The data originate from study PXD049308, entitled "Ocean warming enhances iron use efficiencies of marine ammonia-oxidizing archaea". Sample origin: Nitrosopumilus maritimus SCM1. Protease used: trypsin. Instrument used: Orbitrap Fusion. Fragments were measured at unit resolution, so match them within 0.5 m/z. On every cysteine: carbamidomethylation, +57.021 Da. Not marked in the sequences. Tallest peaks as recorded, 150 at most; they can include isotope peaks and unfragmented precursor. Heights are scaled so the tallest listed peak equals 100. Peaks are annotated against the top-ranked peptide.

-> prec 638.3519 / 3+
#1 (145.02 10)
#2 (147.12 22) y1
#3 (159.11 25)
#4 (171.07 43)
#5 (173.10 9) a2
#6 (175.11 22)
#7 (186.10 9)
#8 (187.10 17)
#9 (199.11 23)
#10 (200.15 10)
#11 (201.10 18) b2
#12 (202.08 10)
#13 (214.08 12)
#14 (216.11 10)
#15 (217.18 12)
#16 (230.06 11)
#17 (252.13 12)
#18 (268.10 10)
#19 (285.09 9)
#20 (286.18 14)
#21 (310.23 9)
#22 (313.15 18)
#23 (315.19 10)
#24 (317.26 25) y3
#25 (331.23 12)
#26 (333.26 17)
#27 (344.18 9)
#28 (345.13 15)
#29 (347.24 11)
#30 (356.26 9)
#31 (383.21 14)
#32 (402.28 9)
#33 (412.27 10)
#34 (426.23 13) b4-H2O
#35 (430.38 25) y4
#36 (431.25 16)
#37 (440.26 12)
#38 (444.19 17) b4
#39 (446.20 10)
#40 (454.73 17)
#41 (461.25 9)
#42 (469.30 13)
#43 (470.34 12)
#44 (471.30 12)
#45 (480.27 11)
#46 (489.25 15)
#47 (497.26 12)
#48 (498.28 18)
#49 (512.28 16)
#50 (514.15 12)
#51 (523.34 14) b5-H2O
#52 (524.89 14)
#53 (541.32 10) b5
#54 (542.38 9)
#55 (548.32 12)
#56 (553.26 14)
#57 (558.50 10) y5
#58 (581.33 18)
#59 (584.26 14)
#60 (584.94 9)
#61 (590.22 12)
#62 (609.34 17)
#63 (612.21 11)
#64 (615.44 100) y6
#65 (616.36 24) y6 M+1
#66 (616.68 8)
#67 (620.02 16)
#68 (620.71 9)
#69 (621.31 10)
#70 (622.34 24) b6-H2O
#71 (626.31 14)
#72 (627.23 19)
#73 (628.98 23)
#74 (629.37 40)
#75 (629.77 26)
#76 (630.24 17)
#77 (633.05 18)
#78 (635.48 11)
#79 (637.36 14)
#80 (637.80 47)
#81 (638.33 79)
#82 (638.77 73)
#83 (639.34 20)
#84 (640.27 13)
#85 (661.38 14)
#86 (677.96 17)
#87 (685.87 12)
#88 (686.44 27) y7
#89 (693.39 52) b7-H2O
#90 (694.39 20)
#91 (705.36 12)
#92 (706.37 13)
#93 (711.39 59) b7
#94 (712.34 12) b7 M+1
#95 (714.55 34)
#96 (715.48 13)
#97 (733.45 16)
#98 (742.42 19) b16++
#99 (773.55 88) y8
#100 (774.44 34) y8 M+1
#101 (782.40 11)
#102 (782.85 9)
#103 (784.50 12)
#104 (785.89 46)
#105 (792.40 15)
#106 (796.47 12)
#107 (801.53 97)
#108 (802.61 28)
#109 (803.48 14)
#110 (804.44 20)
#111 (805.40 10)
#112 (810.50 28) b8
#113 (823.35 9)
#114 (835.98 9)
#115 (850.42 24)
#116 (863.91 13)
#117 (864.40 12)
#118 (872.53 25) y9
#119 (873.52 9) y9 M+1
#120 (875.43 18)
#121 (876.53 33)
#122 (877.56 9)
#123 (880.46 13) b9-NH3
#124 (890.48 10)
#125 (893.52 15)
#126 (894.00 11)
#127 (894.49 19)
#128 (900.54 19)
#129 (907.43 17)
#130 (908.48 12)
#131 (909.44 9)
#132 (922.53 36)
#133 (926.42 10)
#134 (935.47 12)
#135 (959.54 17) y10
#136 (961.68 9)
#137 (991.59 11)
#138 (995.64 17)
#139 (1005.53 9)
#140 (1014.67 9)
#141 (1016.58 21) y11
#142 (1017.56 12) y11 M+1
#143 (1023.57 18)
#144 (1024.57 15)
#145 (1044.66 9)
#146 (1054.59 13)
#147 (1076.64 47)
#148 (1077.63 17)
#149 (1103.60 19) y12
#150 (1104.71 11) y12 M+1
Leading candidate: EAKDPVAVSGSVSAGQIGLK, near certain
Modifications: none | Formula: C82H141N23O29 | Monoisotopic mass: 1912.0266 Da | Precursor error: +3.8 ppm | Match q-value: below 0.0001